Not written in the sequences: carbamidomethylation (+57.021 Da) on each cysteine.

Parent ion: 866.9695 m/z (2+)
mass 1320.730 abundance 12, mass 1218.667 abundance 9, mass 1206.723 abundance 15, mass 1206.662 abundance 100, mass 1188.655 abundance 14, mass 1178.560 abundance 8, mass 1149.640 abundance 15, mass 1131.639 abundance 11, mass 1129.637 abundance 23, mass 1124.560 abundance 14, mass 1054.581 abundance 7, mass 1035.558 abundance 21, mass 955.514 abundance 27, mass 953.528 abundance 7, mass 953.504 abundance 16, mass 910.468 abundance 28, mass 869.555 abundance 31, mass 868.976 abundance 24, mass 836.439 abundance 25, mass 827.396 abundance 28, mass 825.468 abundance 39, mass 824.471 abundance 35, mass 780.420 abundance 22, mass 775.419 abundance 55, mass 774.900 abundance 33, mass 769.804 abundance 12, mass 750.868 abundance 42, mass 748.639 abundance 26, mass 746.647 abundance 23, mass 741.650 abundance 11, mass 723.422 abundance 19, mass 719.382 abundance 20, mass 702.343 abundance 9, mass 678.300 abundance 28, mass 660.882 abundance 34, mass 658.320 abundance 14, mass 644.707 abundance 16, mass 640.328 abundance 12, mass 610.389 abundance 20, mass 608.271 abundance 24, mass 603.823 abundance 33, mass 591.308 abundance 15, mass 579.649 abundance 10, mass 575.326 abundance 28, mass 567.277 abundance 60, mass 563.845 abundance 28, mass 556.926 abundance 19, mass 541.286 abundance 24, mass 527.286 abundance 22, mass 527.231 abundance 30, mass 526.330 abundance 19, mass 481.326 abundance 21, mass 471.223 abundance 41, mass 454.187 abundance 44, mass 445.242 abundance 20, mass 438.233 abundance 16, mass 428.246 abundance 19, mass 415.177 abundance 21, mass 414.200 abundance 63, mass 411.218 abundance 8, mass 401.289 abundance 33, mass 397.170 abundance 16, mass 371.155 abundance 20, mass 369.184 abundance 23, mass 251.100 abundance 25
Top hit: AINDLGPVETNAHLLR [0.99]
Elemental formula: C75H125N23O24
Calculated monoisotopic mass: 1731.9268 Da
Precursor mass error: -1.3 ppm
Share of listed intensity explained: 36%
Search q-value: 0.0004
Protein's organism: Caulobacter vibrioides
Precursor neutral mass: 1731.924 Da
Specificity: one end was not made by the enzyme
Peak identities: 401.289 y3+; 723.422 y6+; 824.471 y7+; 953.528 y8+; 1149.640 y10+; 575.326 y10++; 1206.662 y11+; 603.823 y11++; 774.900 y14++; 414.200 b4+; 527.286 b5+; 780.420 b8+; 1124.560 b11+; 1035.558 y9-NH3+; 1131.639 y10-H2O+; 1188.655 y11-H2O+; 397.170 b4-NH3+; 567.277 b6-NH3+; 1178.560 b12-NH3+; 658.320 b13-NH3++

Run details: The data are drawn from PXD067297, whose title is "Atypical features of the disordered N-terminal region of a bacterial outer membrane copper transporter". Source species: Caulobacter vibrioides NA1000. Sample details: strain: NA1000; medium: PYE. The digesting enzyme was trypsin. The instrument used was timsTOF Pro.